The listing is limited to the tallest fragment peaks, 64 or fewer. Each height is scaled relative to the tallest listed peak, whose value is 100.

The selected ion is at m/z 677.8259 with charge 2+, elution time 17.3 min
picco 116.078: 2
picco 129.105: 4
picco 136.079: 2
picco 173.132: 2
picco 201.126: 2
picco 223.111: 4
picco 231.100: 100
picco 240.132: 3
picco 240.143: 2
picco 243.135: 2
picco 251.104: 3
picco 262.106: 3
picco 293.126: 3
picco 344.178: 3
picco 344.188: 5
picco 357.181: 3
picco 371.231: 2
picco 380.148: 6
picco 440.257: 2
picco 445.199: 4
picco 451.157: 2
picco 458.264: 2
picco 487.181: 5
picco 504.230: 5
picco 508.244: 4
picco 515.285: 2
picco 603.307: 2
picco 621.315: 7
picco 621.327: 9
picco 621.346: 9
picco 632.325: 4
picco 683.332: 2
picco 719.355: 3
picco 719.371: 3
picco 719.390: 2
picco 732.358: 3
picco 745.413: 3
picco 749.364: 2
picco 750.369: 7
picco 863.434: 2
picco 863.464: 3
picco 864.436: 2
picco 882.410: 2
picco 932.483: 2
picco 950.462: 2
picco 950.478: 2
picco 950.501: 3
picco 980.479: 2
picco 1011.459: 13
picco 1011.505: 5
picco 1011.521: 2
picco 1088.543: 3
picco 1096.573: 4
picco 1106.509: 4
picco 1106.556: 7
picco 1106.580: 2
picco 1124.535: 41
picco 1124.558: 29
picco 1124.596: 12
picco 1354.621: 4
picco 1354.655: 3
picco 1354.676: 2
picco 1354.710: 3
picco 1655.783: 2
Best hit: SSSLEKSYELPD, 99%
Modifications: none | Chemical formula: C58H91N13O24 | Precursor error: +5.4 ppm
Matched peaks: 231.10 y2+; 344.18 y3+; 980.48 y8+; 262.11 b3+; 504.23 b5+; 632.33 b6+; 719.36 b7+; 882.41 b8+; 1011.46 b9+; 1124.56 b10+; 357.18 b4-H2O+; 864.44 b8-H2O+; 1106.56 b10-H2O+; 1354.62 precursor+; 173.13 int. SL-CO; 201.13 int. SL; 223.11 int. SY-CO; 243.14 int. LE; 251.10 int. SY; 371.23 int. LEK; 380.15 int. SYE; 458.26 int. SLEK; 508.24 int. EKSY

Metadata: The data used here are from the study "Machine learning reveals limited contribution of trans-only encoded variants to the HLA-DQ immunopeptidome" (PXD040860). The sample under study is from Homo sapiens. Experimental condition: run type: fraction series; strain: IHW09100; material: HLA-homozygous B lymphoblastoid cells; medium: RPMI with 15% fetal bovine serum and sodium pyruvate; extract: HLA-DQ-bound peptides (SPVL3 antibody affinity eluate); fraction: RP-HPLC fraction 19. Enzyme: none (no digestion step). Tandem mass spectra were obtained on TripleTOF 5600.